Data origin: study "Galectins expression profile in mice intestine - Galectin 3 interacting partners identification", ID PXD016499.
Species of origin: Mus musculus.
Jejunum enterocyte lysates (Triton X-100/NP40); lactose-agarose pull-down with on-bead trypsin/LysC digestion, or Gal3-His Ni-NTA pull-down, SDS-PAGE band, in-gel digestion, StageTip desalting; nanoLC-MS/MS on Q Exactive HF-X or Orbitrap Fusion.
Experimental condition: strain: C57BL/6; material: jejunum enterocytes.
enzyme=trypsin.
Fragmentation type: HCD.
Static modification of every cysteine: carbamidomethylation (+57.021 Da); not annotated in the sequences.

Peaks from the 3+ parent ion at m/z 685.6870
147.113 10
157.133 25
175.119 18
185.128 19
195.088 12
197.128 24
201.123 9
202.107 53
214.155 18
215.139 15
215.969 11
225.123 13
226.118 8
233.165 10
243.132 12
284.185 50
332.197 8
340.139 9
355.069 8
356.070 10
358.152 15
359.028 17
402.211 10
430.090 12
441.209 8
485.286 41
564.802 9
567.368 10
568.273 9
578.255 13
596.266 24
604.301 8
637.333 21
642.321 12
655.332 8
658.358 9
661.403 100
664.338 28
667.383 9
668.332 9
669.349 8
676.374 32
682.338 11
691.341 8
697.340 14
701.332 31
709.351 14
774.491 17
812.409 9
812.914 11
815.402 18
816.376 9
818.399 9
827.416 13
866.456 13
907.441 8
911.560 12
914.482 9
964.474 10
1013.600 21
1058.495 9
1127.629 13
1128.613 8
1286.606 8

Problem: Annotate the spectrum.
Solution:
mz,ion
147.113,y1
441.209,y3
701.332,y5
816.376,y6
1058.495,y8
1286.606,y10
815.402,y13^2+
907.441,y15^2+
637.333,y5-64
691.341,y11-18^2+
225.123,b2-17
866.456,b8-18
669.349,b12-17^2+
214.155,a2

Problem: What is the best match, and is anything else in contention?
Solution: QLALETIDINKDPYFM[Oxidation]K
Certainty: confident, 99%

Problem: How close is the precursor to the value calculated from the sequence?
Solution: The calculated m/z is 685.6871, so the error is -0.1 ppm.

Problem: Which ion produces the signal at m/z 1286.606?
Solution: For m/z 1286.606, the assignment is y10: the last 10 residues (DINKDPYFMK), charge 1+.

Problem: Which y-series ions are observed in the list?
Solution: y1, y3, y5, y6, y8, y10, y13 and y15.

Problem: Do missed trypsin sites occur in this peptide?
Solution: Cleavage did not occur after K11; the total is 1.